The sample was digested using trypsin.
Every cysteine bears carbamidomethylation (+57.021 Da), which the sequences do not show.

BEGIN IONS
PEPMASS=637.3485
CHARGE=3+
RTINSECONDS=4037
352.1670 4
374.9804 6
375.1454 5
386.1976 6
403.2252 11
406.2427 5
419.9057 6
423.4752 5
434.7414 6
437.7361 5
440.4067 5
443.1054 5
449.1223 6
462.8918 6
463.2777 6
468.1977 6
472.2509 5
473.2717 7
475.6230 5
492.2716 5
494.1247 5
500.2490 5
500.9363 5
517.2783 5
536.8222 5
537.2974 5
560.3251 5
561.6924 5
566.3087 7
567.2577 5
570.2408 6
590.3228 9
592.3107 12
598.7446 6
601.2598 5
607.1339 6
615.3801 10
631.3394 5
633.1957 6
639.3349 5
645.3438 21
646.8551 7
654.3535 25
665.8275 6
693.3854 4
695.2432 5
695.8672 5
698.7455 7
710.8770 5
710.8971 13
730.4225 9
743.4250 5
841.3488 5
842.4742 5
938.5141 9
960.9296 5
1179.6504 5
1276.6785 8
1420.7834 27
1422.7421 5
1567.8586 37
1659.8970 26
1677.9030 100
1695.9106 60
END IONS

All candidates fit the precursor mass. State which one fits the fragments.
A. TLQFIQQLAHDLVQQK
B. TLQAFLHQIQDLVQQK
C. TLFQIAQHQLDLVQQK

Select A (TLQFIQQLAHDLVQQK). Matching the b and y ions to the spectrum gives 11 for A, 5 for B and 7 for C.

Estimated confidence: confident, 99%
Identified fragments: y3 = 403.2252, y5 = 615.3801, y6 = 730.4225, y8 = 938.5141, y10 = 1179.6504, y10²⁺ = 590.3228, y11²⁺ = 654.3535, y12 = 1420.7834, y12²⁺ = 710.8971, y13 = 1567.8586, y14 = 1695.9106, y3-NH3 = 386.1976, y11-H2O²⁺ = 645.3438, y14-H2O = 1677.9030, b4-H2O = 472.2509, b11-H2O²⁺ = 639.3349, b12-H2O²⁺ = 695.8672, precursor-H2O³⁺ = 631.3394, int QFIQ = 517.2783